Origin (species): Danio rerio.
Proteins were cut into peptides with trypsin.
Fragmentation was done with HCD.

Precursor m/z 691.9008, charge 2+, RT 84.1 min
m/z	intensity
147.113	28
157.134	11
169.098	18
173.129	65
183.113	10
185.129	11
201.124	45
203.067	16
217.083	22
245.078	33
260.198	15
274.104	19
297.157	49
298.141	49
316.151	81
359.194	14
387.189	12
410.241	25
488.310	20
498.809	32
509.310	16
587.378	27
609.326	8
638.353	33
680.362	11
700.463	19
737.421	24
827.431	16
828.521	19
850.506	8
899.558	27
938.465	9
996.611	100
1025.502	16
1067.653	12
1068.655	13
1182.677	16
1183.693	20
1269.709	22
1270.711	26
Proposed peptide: ISDAPAQIVEVLK
Match confidence: 0.99
Modifications: none | Molecular formula: C62H107N15O20 | Monoisotopic mass: 1381.7817 Da | Precursor error: +3.9 ppm | Stretches of unproven order: E10-V11
Ions assigned: {"y9": 996.611, "b3": 316.151, "a2": 173.129, "int(PAQ)": 297.157, "b3-H2O": 298.141, "b2": 201.124, "int(PAQIVE)": 638.353, "y9++": 498.809, "y1": 147.113, "y5": 587.378, "y8": 899.558, "y12 isotope": 1270.711, "int(PAQI)": 410.241, "y12": 1269.709, "y4": 488.310, "y7": 828.521, "y6": 700.463, "int(SDA)": 274.104, "int(AP)": 169.098, "int(PAQIV)": 509.310, "y11": 1182.677, "int(SD)": 203.067, "y2": 260.198, "a4": 359.194, "y10 isotope": 1068.655, "b4": 387.189, "y10": 1067.653, "b2-H2O": 183.113}